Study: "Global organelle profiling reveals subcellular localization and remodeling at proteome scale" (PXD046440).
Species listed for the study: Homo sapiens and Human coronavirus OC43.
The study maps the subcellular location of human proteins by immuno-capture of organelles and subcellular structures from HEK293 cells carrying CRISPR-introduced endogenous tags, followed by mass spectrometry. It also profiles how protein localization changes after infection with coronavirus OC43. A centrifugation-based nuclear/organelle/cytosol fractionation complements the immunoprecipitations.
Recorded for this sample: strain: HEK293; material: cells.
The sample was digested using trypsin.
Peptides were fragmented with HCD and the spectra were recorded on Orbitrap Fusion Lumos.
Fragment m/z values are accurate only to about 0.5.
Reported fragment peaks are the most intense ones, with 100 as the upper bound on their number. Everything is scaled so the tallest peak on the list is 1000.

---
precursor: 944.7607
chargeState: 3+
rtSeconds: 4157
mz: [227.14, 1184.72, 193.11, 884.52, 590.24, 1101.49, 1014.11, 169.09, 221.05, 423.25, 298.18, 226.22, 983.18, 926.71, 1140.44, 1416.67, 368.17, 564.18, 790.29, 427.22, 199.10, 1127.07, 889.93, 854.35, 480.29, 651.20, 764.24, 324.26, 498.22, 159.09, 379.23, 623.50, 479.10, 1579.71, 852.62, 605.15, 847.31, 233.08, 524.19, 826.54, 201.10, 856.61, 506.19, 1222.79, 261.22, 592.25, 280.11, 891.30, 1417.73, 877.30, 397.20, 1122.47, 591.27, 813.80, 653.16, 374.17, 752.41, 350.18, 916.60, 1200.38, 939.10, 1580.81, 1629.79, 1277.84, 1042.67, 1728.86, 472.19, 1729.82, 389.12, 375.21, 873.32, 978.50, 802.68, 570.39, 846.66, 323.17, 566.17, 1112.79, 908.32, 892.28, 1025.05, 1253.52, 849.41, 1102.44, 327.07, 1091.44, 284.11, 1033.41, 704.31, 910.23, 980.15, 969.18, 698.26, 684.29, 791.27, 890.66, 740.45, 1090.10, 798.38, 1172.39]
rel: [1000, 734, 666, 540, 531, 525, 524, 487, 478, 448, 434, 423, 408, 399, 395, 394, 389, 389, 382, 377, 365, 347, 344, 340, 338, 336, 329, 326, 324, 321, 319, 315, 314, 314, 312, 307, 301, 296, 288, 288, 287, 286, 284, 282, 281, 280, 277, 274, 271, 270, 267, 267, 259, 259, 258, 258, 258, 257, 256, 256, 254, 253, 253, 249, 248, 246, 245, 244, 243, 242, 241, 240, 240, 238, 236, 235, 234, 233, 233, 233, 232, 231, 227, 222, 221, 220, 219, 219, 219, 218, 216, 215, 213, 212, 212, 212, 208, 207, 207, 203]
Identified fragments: y_3 = 427.22 | y_4 = 564.18 | y_5 = 651.20 | y_6 = 764.24 | y_7 = 877.30 | y_9 = 1101.49 | y_12 = 1416.67 | y_13 = 1579.71 | y_13²⁺ = 790.29 | y_14²⁺ = 847.31 | y_15²⁺ = 926.71 | y_19²⁺ = 1172.39 | y_20²⁺ = 1222.79 | y_22³⁺ = 890.66 | b_2 = 261.22 | b_3 = 389.12 | b_9 = 1140.44 | b_10 = 1253.52 | b_16²⁺ = 978.50 | b_18²⁺ = 1091.44 | b_22³⁺ = 889.93 | b_4-H2O = 472.19 | b_7-H2O = 849.41 | b_9-H2O = 1122.47 | a_2 = 233.08 | b_12²⁺ or b_6 = 752.41 | parent-H2O³⁺ = 939.10 | y_9 M+1 = 1102.44 | y_12 M+1 = 1417.73 | y_13 M+1 = 1580.81
Suggested sequence: YPQTFDDIC[Carbamidomethyl]LYSEVSHLLSHC[Carbamidomethyl]TF 99%
Modified residues: carbamidomethylation on C9 and carbamidomethylation on C21 | Molecular formula: C127H182N30O40S2 | Monoisotopic mass: 2831.2571 Da | Mass error: +1.1 ppm | Explained intensity: 29% | Species: Homo sapiens | Observed mass: 2831.260 Da | Stretches of unproven order: F5-I8, S12-V14, S15-H16, C21-T22